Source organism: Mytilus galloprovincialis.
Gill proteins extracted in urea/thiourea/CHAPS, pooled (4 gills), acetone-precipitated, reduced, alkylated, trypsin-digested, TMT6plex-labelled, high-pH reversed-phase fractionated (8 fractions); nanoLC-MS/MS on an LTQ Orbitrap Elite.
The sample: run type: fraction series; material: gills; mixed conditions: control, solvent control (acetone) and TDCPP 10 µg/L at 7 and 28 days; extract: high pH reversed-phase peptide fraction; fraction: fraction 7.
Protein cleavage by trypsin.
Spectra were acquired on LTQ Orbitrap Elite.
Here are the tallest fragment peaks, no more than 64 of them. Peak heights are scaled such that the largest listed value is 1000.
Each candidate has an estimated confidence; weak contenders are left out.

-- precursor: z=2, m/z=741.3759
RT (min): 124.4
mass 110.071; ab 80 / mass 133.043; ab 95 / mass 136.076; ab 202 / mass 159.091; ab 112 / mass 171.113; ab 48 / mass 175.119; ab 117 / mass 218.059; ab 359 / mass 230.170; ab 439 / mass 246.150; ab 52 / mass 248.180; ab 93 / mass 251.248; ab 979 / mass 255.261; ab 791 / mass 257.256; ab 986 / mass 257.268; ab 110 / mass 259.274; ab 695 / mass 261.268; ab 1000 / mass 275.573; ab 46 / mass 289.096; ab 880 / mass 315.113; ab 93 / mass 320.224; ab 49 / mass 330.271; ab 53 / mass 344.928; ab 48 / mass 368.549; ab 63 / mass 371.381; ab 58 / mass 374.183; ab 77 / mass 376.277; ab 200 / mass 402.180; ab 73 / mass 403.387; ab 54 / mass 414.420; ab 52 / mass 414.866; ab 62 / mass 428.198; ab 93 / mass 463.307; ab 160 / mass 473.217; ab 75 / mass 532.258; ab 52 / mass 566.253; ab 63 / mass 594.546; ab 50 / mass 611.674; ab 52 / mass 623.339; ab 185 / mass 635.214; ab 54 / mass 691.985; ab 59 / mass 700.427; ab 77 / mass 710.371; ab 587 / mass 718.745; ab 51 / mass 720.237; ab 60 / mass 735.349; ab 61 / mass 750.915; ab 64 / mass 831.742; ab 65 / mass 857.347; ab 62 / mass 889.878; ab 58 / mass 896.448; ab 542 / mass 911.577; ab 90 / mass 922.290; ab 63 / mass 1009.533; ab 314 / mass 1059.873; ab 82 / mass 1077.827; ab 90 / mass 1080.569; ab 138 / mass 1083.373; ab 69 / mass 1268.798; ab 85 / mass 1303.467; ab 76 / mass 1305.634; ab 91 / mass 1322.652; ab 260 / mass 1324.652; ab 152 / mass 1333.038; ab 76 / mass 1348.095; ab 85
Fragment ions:
- y1, 376.277
- y2, 463.307
- y3, 623.339
- y4, 710.371
- y5, 896.448
- y6, 1009.533
- y7, 1080.569
- b2, 218.059
- b3, 289.096
- b4, 402.180
- b5, 473.217
- a1, 133.043
- a4, 374.183
- immonium W, 159.091
- tag ion, 230.170
Best match: C(+57.02)GALALWSC(+57.02)SK(+229.16)
Estimated confidence: 99%
Mass error: +0.2 ppm; Explained intensity: 35%; Bonds covered: 9 of 10; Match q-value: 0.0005; Observed mass: 1480.737 Da